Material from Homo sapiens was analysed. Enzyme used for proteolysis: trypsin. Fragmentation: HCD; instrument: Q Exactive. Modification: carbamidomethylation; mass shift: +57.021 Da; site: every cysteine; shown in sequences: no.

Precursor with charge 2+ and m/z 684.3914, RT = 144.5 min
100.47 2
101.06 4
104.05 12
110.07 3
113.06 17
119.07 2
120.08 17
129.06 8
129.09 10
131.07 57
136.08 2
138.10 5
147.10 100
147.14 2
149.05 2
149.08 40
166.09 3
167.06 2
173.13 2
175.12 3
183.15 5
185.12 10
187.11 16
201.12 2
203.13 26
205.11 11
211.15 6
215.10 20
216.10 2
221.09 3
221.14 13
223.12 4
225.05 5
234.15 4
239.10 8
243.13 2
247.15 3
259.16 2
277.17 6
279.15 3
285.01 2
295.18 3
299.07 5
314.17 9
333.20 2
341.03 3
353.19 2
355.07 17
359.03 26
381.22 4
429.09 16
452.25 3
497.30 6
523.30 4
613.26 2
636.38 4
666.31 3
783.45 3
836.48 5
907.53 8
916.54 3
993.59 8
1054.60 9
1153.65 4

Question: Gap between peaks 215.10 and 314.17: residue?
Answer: The residue matching the gap of 99.07 is valine (V), residue mass 99.07.

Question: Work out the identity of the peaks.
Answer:
mz,ion
234.15,y_2 +SK
381.22,y_3 +F
452.25,y_4 +A
523.30,y_5 +A
636.38,y_6 +L
836.48,y_8 +SI
907.53,y_9 +A
1054.60,y_10 +F
1153.65,y_11 +V
215.10,b_2 +DV
314.17,b_3 +V
916.54,b_9
187.11,a_2
120.08,imm. F
216.10,b_2 13C

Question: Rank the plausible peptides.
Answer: DVVFASILAAFSK, probability 99%

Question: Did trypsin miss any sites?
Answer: No missed cleavages.